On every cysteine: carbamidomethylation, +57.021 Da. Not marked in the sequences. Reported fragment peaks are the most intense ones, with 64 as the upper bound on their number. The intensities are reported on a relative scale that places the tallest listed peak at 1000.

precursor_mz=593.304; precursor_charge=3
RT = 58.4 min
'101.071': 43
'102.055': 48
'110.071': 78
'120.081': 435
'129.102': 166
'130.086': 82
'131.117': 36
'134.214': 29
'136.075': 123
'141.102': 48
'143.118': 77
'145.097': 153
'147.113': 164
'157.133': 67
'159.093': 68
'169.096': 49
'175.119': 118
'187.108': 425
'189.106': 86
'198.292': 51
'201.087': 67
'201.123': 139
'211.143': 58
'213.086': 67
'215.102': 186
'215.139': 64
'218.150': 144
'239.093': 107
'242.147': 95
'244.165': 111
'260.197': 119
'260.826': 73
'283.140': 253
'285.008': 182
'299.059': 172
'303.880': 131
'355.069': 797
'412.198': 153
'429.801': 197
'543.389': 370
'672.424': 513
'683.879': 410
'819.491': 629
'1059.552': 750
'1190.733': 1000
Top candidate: DVEPANFDAFEALVIK
How sure: fairly confident
Elemental formula: C82H124N18O26
Monoisotopic mass: 1776.8934 Da
Bond coverage: 6 of 15
Precursor neutral mass: 1776.890 Da
Interpreted peaks:
'101.071': 43 <unassigned>
'102.055': 48 <imm. E>
'110.071': 78 <unassigned>
'120.081': 435 <imm. F>
'129.102': 166 <y1-H2O>
'130.086': 82 <y1-NH3>
'131.117': 36 <unassigned>
'134.214': 29 <unassigned>
'136.075': 123 <unassigned>
'141.102': 48 <unassigned>
'143.118': 77 <unassigned>
'145.097': 153 <unassigned>
'147.113': 164 <y1>
'157.133': 67 <unassigned>
'159.093': 68 <unassigned>
'169.096': 49 <unassigned>
'175.119': 118 <unassigned>
'187.108': 425 <a2>
'189.106': 86 <unassigned>
'198.292': 51 <unassigned>
'201.087': 67 <unassigned>
'201.123': 139 <unassigned>
'211.143': 58 <unassigned>
'213.086': 67 <unassigned>
'215.102': 186 <b2>
'215.139': 64 <unassigned>
'218.150': 144 <unassigned>
'239.093': 107 <unassigned>
'242.147': 95 <unassigned>
'244.165': 111 <unassigned>
'260.197': 119 <y2>
'260.826': 73 <unassigned>
'283.140': 253 <internal PAN>
'285.008': 182 <unassigned>
'299.059': 172 <unassigned>
'303.880': 131 <unassigned>
'355.069': 797 <unassigned>
'412.198': 153 <unassigned>
'429.801': 197 <unassigned>
'543.389': 370 <y5>
'672.424': 513 <y6>
'683.879': 410 <unassigned>
'819.491': 629 <y7>
'1059.552': 750 <unassigned>
'1190.733': 1000 <unassigned>

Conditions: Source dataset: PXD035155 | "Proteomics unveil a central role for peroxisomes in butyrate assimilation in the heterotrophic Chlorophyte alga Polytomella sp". The specimen is from Polytomella sp. SAG 198.80. Sample details: strain: SAG 198.80; material: cells; medium: HBP medium with butyrate (1 gC/L); time: exponential growth phase. Proteins were cut into peptides with trypsin. Source instrument: Q Exactive HF.